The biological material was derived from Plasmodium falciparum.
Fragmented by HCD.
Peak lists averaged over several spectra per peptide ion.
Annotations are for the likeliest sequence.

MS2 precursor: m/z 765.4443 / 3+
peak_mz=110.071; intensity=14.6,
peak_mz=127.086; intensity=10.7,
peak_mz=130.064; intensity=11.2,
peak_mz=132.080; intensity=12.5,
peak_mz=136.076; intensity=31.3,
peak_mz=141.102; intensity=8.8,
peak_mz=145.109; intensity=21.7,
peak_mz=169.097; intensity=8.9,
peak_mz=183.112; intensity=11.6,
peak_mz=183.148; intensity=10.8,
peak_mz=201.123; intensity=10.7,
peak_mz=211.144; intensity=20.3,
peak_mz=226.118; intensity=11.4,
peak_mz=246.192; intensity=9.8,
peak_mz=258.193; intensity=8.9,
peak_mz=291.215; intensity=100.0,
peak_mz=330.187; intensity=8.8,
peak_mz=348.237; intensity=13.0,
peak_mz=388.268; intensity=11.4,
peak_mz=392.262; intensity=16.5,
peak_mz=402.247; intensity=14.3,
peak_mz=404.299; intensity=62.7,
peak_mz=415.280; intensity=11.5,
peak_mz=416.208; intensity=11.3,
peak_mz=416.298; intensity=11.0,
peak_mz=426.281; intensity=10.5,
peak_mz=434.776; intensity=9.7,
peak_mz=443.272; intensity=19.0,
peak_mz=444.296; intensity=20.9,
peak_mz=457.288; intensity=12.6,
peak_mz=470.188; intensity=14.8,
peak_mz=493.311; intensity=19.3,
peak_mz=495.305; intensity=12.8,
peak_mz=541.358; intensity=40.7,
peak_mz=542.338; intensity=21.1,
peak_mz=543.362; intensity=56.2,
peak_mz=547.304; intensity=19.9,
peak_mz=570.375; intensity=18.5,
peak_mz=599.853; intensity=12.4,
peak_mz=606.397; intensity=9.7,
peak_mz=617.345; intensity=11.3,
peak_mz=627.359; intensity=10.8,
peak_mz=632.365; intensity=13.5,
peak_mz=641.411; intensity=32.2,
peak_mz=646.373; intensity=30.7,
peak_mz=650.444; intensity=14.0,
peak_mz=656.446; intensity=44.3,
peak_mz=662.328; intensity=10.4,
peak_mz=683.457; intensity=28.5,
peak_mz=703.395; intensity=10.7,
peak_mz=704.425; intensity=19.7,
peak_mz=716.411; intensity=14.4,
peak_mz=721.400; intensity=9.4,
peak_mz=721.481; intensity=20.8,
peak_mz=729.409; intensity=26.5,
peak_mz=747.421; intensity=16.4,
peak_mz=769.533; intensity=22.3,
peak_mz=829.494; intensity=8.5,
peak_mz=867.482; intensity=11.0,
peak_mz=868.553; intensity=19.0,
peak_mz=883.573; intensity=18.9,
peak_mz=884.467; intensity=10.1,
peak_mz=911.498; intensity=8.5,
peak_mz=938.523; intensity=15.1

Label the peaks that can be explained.
y1 291.215
y2 404.299
b4 543.362
b5 656.446
y3 541.358
imm Y 136.076
b6 769.533
intact tag 145.109
b3 444.296
y4 704.425
b8 883.573
y6 938.523
imm H 110.071
int. SL-H2O 183.112
a3 416.298
y5 867.482
int. SL 201.123
b3-H2O 426.281
b1 258.193

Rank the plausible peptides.
(+144.10)-LSVVLLGGLC(+57.02)SLAYYHLK(+144.10) (99%)